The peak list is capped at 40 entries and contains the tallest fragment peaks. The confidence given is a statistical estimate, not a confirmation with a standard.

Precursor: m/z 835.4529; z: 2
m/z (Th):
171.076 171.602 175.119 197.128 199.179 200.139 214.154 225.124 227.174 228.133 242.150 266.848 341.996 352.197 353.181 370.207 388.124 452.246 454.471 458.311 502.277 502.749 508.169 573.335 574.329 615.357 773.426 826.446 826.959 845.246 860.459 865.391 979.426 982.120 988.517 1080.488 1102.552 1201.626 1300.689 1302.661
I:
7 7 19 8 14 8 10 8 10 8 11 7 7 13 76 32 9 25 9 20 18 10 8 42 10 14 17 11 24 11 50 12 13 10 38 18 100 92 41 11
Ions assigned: y(1) +R (175.119); y(4) +AQQ (502.277); y(5) +L (615.357); y(7) +SA (773.426); y(8) +S (860.459); y(9) +Q (988.517); y(10) +N (1102.552); y(11) +V (1201.626); y(12) +V (1300.689); b(2) +QL (242.150); b(3) +Q (370.207); b(2)-17 (225.124); b(3)-18 (352.197); b(3)-17 (353.181); b(4)-17 (452.246); a(2) (214.154); precursor-18^2 (826.446); int. QV-28 (200.139); int. QV (228.133)
Interpretation: QLQVVNQSSALAQQR
Conf.: 99%
Modified residues: none; Molecular formula: C69H120N24O24; Calculated mass: 1668.8907 Da; Error: +0.3 ppm; Matched intensity: 69%; Backbone bonds with an ion: 10 of 14; From protein: Phospholipase (B9G79_11260, A0A1Z3N9F4); Protein positions: 110-124; Neutral mass: 1668.891 Da; Order not fixed by the main ion series: Q1-L2, S9-A10, A12-Q14

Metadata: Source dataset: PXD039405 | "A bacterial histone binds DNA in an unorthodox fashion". Sample conditions: organism: Bdellovibrio bacteriovorus; material: cells; extract: whole cell extract; method: Q Exactive, HCD, 120 min gradient. Proteins were digested with trypsin. Fragmentation = HCD.